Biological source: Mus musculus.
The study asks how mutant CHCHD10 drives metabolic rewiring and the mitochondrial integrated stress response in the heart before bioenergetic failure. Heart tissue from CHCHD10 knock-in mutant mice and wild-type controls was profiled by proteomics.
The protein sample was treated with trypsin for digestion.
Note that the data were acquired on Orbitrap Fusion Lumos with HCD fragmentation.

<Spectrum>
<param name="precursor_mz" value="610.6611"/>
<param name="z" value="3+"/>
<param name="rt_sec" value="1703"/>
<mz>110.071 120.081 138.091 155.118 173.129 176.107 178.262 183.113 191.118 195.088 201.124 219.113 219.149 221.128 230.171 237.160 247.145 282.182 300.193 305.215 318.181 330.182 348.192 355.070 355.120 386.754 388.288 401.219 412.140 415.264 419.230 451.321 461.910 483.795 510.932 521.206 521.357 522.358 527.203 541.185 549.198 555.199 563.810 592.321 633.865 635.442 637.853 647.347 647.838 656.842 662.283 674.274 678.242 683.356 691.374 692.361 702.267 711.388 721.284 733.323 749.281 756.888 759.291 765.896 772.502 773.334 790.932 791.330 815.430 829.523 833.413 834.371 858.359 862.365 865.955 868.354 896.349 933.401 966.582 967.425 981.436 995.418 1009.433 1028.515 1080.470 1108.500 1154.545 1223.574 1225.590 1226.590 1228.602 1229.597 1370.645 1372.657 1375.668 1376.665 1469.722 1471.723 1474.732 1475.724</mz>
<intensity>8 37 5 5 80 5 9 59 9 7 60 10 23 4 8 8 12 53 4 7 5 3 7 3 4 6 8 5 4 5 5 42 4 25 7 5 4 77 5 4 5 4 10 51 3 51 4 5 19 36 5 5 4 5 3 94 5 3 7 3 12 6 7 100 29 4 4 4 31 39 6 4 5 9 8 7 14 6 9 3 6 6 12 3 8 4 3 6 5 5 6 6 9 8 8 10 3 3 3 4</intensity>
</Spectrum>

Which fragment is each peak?
y1 +K[+304.2071] = 451.321; y2 +A = 522.358; y3 +L = 635.442; y4 +H = 772.502; y4^2 = 386.754; y5 +G = 829.523; y5^2 = 415.264; y6 +H = 966.582; y6^2 = 483.795; y7^2 +C[+57.0215] = 563.810; y8^2 +G = 592.321; y9^2 +E = 656.842; y10^2 +A = 692.361; y11^2 +F = 765.896; y11^3 = 510.932; y12^2 +V = 815.430; y13^2 +T = 865.955; b2 +VT = 201.124; b3 +V = 300.193; b6 +FAE = 647.347; y9-H2O^2 = 647.838; y10-H2O^2 = 683.356; y11-H2O^2 = 756.888; b2-H2O = 183.113; b3-H2O = 282.182; a2 = 173.129; internal-FA-CO = 191.118; internal-HG = 195.088; internal-FA = 219.113; internal-VF-CO = 219.149; internal-VF = 247.145; internal-VFA = 318.181; internal-TVF-H2O = 330.182; internal-TVF = 348.192; internal-GC[+57.0215]H = 355.120; internal-GC[+57.0215]HG = 412.140; internal-TVFA = 419.230; imm H = 110.071; imm F = 120.081; whole tag = 305.215

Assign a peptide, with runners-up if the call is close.
VTVFAEGC[+57.0215]HGHLAK[+304.2071]
Match confidence: near certain, 99%
Runners-up: nothing close